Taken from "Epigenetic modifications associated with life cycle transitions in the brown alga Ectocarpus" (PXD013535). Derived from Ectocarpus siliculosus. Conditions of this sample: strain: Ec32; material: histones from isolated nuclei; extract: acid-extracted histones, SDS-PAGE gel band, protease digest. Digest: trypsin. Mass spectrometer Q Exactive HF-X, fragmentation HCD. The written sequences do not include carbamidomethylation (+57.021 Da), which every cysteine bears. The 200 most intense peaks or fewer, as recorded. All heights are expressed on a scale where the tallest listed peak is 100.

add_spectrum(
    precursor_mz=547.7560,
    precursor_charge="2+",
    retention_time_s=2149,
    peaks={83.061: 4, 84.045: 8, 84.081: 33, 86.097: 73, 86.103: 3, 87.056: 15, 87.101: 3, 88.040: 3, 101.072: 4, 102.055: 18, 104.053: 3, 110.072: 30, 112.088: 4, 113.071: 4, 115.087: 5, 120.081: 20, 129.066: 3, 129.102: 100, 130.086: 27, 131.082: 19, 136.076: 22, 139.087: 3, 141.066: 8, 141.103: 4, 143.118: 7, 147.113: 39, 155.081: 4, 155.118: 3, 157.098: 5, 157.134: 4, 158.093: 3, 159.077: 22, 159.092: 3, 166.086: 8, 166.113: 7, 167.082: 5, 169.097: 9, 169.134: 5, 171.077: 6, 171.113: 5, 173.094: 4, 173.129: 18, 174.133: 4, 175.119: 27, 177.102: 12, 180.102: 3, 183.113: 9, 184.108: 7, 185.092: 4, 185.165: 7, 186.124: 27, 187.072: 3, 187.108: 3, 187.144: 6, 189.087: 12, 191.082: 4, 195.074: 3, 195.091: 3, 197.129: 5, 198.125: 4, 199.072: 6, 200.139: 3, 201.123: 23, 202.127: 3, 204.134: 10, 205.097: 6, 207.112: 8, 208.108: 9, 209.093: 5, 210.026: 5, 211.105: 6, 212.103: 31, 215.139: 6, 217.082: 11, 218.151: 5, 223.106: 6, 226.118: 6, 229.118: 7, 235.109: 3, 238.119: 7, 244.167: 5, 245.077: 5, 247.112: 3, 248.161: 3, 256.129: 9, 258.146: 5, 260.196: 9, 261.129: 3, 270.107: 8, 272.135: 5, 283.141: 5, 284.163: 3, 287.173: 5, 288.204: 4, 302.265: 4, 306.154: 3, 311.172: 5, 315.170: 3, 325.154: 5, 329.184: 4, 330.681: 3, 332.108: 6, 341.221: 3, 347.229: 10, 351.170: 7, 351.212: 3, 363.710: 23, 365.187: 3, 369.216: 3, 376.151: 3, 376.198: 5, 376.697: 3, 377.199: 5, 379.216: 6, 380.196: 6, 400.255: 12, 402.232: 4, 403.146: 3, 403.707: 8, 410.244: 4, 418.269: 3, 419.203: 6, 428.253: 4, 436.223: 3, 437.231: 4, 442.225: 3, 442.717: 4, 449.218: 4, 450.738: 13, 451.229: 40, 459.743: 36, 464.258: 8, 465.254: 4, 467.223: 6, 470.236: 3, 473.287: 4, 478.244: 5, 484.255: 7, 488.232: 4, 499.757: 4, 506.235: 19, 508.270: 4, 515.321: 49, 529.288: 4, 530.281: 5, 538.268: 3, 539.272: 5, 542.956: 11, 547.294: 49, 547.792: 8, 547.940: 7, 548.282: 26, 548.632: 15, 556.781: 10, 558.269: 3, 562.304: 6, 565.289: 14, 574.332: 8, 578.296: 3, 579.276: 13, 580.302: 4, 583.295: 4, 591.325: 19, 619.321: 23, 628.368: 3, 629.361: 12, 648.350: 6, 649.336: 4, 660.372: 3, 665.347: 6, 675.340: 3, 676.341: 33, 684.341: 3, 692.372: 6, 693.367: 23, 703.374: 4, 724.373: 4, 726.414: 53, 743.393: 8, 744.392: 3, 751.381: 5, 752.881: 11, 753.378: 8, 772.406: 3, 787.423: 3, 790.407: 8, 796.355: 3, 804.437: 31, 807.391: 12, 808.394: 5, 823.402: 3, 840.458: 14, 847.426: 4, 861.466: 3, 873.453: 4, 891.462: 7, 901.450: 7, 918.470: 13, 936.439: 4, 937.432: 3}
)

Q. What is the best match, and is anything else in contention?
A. ASEDLDLM[+15.9949]GK (prob. 99%)

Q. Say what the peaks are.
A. y1-H2O 129.102 | imm(L/I) 86.097 | y1 147.113 | imm(K-NH3) 84.081 | y2-H2O 186.124 | y1-NH3 130.086 | b2 159.077 | a2 131.082 | imm(E) 102.055 | y5 579.276 | y7 807.391 | y4-CH4SO 400.255 | y2 204.134 | y7-CH4SO 743.393 | y4 464.258 | b2-H2O 141.066 | imm(E-H2O) 84.045 | b3-H2O 270.107 | y3 351.170 | y6 692.372 | y7 M+1 808.394 | y3-CH4SO 287.173 | y8 936.439 | y6-NH3 675.340 | imm(D) 88.040 | imm(M) 104.053 | y6-CH4SO 628.368 | y7-CH4SO M+1 744.392 | b4 403.146 | y2-NH3 187.108 | imm(L/I) M+1 87.101
Likely also present: RDFSIGKNPNPASIK, charge 3, m/z 548.63; its peaks: y2 260.196 | b2 272.135 | y3 347.229 | y4 418.269 | b3 419.203 | b4 506.235 | y5 515.321 | b5 619.321 | y6 629.361 | b6 676.341 | y7 726.414 | b7 804.437 | y8 840.458